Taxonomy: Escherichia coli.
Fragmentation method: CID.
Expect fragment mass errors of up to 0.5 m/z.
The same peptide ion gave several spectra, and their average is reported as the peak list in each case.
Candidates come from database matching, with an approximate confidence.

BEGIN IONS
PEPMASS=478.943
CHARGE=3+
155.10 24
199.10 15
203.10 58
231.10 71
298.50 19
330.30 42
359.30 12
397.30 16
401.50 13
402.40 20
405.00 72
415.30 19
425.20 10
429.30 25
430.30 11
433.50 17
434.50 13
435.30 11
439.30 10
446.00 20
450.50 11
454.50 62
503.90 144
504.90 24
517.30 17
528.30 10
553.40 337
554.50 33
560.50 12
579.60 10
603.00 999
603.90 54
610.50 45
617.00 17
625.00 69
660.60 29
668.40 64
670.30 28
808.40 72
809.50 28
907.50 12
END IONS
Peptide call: VMVVVVPEHGGALK
Est. probability: 90%
Modified residues: none; Chemical formula: C65H111N17O17S; Monoisotopic mass: 1433.8065 Da; Matched intensity: 77%; Protein match: Cellulose biosynthesis protein BcsG (bcsG, P37659); Position in protein: 435-448; Taxon: Escherichia coli; Stretches of unproven order: P7-K14
Annotation: a2 = 203.10 | b2 = 231.10 | b3 = 330.30 | y8++ = 405.00 | b4 = 429.30 | y9++ = 454.50 | y10++ = 503.90 | y11++ = 553.40 | y12++ = 603.00 | y13++ = 668.40 | y8 = 808.40 | y8 iso1 = 809.50